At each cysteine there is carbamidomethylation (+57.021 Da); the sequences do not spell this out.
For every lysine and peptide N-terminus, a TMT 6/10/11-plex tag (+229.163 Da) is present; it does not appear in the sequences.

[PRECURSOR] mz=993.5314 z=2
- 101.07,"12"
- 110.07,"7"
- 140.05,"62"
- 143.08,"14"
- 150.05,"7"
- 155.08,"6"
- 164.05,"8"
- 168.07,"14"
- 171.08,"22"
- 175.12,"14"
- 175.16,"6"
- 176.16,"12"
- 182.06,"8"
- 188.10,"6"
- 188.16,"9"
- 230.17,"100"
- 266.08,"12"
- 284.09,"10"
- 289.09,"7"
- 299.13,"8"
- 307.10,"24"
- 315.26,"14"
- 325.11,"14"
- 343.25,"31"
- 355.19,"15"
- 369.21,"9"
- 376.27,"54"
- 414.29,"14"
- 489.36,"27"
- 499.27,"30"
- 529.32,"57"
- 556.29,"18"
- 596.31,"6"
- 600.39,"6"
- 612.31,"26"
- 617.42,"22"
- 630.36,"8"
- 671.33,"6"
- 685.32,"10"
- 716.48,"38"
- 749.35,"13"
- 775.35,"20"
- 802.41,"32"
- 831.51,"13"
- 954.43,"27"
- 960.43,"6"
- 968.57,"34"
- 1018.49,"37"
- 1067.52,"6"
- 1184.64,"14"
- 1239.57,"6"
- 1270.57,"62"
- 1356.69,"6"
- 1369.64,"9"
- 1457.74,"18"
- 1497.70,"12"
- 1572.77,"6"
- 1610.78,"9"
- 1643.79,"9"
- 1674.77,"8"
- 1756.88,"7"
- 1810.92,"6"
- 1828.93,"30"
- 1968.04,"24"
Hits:
1) LADTGDTDHDVQIK 0.99
Calculated mass: 1985.0471 Da
Precursor mass error: +0.6 ppm
Explained intensity: 57%
Bond coverage: 11 of 13
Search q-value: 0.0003
Protein: DOMON domain-containing protein (NEMVEDRAFT_v1g245974, A7SL36)
Position in protein: 129-142
Taxon: Nematostella vectensis
Residues whose order the peaks leave open: G5-D6, T7-D8
Peak annotations:
376.27 y1
489.36 y2
617.42 y3
716.48 y4
831.51 y5
968.57 y6
1184.64 y8
1356.69 y10
1457.74 y11
1572.77 y12
1643.79 y13
343.25 b1
414.29 b2
529.32 b3
630.36 b4
802.41 b6
1018.49 b8
1270.57 b10
1369.64 b11
685.32 b11++
1497.70 b12
749.35 b12++
1610.78 b13
600.39 y3-NH3
315.26 a1
101.07 Q immonium
110.07 H immonium
230.17 intact tag

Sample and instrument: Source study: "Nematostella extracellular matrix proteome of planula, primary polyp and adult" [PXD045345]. This sample is of Nematostella vectensis origin. Sample conditions: material: decellularized mesoglea (extracellular matrix). Proteins were subjected to digestion with trypsin. Tandem mass spectra were obtained on Q Exactive.